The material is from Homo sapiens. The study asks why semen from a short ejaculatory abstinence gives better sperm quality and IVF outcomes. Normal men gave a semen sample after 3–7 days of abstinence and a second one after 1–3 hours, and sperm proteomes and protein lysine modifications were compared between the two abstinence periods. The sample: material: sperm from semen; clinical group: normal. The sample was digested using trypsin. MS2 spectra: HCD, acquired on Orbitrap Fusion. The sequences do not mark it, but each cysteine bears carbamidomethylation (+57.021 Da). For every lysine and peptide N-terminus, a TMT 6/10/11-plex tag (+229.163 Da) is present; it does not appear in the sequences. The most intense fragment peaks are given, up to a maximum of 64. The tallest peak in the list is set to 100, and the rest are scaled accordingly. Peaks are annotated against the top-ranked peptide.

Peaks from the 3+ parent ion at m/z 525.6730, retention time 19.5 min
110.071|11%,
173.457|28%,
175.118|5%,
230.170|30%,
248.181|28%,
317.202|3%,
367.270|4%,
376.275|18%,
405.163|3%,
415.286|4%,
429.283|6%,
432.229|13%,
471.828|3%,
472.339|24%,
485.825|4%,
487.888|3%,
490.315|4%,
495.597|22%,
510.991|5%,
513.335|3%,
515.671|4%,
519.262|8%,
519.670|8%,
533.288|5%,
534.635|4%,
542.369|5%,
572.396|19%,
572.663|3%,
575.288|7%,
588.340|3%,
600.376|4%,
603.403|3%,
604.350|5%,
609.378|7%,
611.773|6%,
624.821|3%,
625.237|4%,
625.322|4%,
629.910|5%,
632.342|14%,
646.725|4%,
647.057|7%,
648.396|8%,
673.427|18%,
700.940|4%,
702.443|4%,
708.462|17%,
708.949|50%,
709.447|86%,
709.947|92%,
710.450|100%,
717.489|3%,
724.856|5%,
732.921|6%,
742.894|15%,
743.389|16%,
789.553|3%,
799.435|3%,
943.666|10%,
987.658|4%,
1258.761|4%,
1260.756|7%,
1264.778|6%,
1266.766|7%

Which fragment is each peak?
- y1, 376.275
- y2++, 367.270
- y4, 943.666
- y4++, 472.339
- y6++, 572.396
- y7++, 629.910
- b1, 317.202
- b2, 432.229
- b3, 519.262
- b4, 632.342
- b7++, 600.376
- a4, 604.350
- precursor-H2O+++, 519.670
- whole tag, 230.170

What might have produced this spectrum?
SN[Deamidated]SLPIKK - secure, 99%

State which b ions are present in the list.
b1, b2, b3, b4 and b7.